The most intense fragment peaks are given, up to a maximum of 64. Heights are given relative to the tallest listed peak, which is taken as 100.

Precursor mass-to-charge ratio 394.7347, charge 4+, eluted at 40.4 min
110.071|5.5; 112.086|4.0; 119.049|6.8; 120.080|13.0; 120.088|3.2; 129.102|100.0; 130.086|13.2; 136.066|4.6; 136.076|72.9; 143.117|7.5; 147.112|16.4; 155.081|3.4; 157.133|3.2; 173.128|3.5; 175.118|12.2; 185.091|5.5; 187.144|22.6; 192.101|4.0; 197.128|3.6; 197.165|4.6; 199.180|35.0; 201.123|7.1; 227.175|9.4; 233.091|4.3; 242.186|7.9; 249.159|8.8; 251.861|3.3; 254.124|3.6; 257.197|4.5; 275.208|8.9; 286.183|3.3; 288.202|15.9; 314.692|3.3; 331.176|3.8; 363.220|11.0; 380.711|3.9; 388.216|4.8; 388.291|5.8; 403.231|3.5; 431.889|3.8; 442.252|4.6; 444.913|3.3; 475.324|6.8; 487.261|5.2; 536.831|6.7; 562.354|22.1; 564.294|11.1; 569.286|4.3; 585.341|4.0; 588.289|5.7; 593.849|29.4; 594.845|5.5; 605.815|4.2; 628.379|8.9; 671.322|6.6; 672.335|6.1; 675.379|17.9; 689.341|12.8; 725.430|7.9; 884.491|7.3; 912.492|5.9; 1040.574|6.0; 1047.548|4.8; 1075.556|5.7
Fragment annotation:
mz,ion
147.11,y1
275.21,y2
388.29,y3
475.32,y4
562.35,y5
536.83,y10^2
593.85,y11^2
675.38,y12^2
227.18,b2
129.10,y1-18
130.09,y1-17
257.20,y2-18
585.34,y11-17^2
199.18,a2
112.09,imm R-17
136.08,imm Y
Rank 1: LLYNRPGTVSSLKK (99%)
Formula: C71H122N20O20; Error: -3.0 ppm; Intensity explained: 54%; Protein's organism: Mus musculus

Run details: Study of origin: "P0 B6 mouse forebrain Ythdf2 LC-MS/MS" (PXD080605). The material is from Mus musculus. Conditions of this sample: strain: C57BL/6; material: forebrain; time: postnatal day 0; genotype: wild type; treatment: Ythdf2 antibody pull-down; extract: co-immunoprecipitation, in-gel digest. Protease for the digest: trypsin. MS instrument: Q Exactive Plus | fragmentation: HCD.